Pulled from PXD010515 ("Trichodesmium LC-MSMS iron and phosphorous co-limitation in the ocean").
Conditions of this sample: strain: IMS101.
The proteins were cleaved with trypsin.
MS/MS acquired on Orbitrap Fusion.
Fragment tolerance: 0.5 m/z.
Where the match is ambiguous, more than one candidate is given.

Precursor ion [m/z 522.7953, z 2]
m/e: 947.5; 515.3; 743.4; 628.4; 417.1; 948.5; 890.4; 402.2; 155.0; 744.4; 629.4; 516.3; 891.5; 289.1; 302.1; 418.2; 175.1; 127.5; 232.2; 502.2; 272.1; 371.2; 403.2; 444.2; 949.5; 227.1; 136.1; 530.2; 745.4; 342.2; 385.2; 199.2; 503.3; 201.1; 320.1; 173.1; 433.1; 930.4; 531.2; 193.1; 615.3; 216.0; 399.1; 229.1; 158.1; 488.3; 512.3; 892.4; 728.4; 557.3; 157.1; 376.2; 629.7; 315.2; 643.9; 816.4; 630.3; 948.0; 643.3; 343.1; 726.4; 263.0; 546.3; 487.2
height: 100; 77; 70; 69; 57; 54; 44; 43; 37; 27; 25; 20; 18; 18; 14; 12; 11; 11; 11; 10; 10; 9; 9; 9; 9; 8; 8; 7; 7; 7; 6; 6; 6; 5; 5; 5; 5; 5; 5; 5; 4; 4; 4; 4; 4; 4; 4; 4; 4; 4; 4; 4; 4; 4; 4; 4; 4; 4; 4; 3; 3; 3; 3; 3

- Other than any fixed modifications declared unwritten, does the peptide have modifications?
  No reportable modification.

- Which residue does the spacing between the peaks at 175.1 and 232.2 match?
  Delta = 57.1; match: glycine (G) (residue mass 57.0).

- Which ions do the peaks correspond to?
  y1 +R 175.1, y2 +G 232.2, y3 +G 289.1, y4 +L 402.2, y5 +L 515.3, y6 +I 628.4, y7 +D 743.4, y8 +F 890.4, y9 +G 947.5, b2 +PG 155.0, b3 +F 302.1, b4 +D 417.1, b5 +I 530.2, b6 +L 643.3, y1-H2O 157.1, y1-NH3 158.1, y3-NH3 272.1, y4-NH3 385.2, y7-NH3 726.4, y9-NH3 930.4, b4-H2O 399.1, b5-H2O 512.3, a5 502.2, a6 615.3, a7 728.4, y4 13C 403.2, b4 13C 418.2, y5 13C 516.3, y6 13C 629.4, y7 13C 744.4, y8 13C 891.5

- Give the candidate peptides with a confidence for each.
  PGFDILLGGR (prob. 0.99)

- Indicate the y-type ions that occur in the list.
  y1, y2, y3, y4, y5, y6, y7, y8 and y9.